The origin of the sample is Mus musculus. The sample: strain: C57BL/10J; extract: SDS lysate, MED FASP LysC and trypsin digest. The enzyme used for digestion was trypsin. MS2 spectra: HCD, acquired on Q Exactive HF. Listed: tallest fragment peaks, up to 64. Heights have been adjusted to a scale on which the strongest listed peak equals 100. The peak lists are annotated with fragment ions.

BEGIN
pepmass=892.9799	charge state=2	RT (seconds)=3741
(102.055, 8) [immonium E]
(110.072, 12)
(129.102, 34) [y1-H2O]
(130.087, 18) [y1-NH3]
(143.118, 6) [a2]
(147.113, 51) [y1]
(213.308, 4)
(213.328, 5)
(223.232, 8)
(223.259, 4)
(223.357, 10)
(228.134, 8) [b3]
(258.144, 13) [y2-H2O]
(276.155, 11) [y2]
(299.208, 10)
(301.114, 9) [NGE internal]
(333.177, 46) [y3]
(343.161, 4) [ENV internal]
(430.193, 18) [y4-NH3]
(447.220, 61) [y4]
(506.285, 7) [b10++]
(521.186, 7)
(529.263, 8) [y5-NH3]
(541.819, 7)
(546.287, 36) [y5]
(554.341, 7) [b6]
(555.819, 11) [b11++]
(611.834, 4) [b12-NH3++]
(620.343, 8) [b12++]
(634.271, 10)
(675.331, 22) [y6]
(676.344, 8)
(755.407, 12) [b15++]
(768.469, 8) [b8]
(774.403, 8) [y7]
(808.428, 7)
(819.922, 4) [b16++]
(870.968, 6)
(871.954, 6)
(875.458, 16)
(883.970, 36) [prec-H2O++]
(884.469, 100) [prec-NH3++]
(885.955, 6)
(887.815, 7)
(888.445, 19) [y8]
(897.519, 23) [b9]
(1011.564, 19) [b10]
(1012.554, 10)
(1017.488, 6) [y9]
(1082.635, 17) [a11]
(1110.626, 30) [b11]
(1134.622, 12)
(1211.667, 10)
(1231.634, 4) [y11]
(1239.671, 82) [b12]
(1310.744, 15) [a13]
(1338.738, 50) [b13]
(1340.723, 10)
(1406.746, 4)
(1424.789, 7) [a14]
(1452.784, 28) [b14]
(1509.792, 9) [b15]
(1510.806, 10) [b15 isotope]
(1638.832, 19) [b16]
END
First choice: GLGVARTLENVEVNGEK 99%
Modifications: none | Intensity explained: 83% | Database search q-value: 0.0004 | From protein: Peptidyl-prolyl cis-trans isomerase D (Ppid, Q9CR16) | Position in protein: 155-171 | Measured neutral mass: 1783.945 Da